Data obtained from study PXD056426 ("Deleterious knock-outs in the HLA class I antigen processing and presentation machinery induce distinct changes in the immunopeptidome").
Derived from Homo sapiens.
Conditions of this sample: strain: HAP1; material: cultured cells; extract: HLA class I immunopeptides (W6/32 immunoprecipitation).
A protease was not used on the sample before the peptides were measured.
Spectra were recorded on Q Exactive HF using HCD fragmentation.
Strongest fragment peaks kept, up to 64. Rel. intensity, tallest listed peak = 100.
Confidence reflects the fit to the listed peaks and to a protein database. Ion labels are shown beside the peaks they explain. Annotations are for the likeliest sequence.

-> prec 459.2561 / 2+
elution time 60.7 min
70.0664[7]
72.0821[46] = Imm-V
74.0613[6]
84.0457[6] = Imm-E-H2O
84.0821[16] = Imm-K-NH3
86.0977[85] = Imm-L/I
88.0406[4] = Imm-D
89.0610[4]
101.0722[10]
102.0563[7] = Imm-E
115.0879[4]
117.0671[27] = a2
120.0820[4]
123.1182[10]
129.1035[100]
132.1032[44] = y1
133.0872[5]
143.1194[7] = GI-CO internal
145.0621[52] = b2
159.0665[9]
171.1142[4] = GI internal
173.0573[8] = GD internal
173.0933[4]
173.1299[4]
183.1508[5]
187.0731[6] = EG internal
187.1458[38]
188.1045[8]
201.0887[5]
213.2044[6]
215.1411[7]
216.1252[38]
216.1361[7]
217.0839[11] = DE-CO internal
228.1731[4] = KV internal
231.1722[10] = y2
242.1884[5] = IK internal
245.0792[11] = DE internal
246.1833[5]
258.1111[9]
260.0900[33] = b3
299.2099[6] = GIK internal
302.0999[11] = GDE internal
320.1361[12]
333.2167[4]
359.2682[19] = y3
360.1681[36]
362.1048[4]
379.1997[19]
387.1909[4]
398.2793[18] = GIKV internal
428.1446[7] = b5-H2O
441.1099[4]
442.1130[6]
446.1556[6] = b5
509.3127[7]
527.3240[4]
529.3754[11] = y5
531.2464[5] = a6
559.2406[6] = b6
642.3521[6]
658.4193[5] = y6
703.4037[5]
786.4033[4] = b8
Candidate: SGDEGIKVL
Confidence: very high
Calculated monoisotopic mass: 916.4866 Da
Precursor mass error: +12.1 ppm
Explained intensity: 54%
Bond coverage: 7 of 8
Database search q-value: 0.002
Source protein: Proliferation marker protein Ki-67 (MKI67, P46013)
Residues: 2638-2646
Residues the ladder does not order: S1-G2